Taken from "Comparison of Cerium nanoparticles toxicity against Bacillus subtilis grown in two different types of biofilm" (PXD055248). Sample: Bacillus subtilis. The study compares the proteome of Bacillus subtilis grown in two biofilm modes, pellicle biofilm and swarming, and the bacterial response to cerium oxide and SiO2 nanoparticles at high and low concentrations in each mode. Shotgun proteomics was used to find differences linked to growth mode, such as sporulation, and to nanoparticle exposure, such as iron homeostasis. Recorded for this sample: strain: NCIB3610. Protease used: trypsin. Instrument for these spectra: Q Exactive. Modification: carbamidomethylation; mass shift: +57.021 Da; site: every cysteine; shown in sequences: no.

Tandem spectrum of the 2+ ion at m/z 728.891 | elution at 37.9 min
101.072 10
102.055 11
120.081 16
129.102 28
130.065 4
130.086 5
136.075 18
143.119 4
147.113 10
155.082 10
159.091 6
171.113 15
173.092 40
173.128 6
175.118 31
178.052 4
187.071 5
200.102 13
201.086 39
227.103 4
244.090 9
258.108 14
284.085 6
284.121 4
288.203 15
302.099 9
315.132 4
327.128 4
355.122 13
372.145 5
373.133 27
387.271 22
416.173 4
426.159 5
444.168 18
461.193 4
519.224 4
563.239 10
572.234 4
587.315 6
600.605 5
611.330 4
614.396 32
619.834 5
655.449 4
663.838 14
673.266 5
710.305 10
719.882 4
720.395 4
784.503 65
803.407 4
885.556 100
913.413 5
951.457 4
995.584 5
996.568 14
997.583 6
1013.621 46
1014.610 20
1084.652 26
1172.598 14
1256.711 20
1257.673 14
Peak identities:
m/z 175.118: y1+ +R
m/z 288.203: y2+ +L
m/z 387.271: y3+ +V
m/z 614.396: y5+ +NI
m/z 784.503: y7+ +GI
m/z 885.556: y8+ +T
m/z 1013.621: y9+ +Q
m/z 1084.652: y10+ +A
m/z 1256.711: y12+ +GD
m/z 201.086: b2+ +AE
m/z 258.108: b3+ +G
m/z 373.133: b4+ +D
m/z 444.168: b5+ +A
m/z 572.234: b6+ +Q
m/z 673.266: b7+ +T
m/z 995.584: y9-H2O+
m/z 996.568: y9-NH3+
m/z 619.834: y12-H2O++
m/z 355.122: b4-H2O+
m/z 426.159: b5-H2O+
m/z 173.092: a2+
m/z 719.882: parent-H2O++
m/z 143.119: internal GI-CO
m/z 171.113: internal GI
m/z 187.071: internal EG
m/z 200.102: internal AQ
m/z 284.085: internal EGD-H2O
m/z 302.099: internal EGD
m/z 315.132: internal DAQ
m/z 101.072: Imm-Q
m/z 102.055: Imm-E
Putative IDs: {"AEGDAQTGINIVLR": 0.99}
PTMs: none
Elemental formula: C61H105N19O22
Share of listed intensity explained: 70%
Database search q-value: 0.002
Stretches of unproven order: A1-E2, G8-I9, N10-I11